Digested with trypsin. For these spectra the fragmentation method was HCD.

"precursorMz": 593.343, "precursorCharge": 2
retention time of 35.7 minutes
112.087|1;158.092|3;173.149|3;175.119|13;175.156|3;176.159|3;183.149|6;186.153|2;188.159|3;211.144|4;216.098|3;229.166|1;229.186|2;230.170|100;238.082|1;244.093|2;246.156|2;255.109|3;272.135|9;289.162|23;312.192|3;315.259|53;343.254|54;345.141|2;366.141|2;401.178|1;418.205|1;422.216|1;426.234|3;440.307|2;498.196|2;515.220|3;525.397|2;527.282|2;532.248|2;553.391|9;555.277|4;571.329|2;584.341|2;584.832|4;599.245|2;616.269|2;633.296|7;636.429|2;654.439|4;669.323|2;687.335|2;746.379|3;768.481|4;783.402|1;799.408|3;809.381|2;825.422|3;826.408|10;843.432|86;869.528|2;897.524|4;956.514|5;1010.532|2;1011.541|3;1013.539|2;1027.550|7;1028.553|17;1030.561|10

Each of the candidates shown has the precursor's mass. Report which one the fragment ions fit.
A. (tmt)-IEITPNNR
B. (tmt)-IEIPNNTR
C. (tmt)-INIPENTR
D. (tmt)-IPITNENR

Option D. Counting the matched b and y ions gives 6 for A, 4 for B, 4 for C and 14 for D.

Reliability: almost certain, 99%
Annotation: 112.087 -> immonium R-17 | 158.092 -> y1-17 | 175.119 -> y1 | 183.149 -> internal PI-28 | 211.144 -> internal PI | 216.098 -> internal TN | 230.170 -> cleaved tag | 244.093 -> internal NE | 272.135 -> y2-17 | 289.162 -> y2 | 312.192 -> internal PIT | 315.259 -> a1 | 343.254 -> b1 | 345.141 -> internal TNE | 401.178 -> y3-17 | 418.205 -> y3 | 422.216 -> y7^2 | 426.234 -> internal PITN | 440.307 -> b2 | 515.220 -> y4-17 | 525.397 -> a3 | 532.248 -> y4 | 553.391 -> b3 | 555.277 -> internal PITNE | 584.341 -> parent-18^2 | 584.832 -> parent-17^2 | 616.269 -> y5-17 | 633.296 -> y5 | 636.429 -> b4-18 | 654.439 -> b4 | 669.323 -> internal PITNEN | 746.379 -> y6 | 768.481 -> b5 | 825.422 -> y7-18 | 826.408 -> y7-17 | 843.432 -> y7 | 869.528 -> a6 | 897.524 -> b6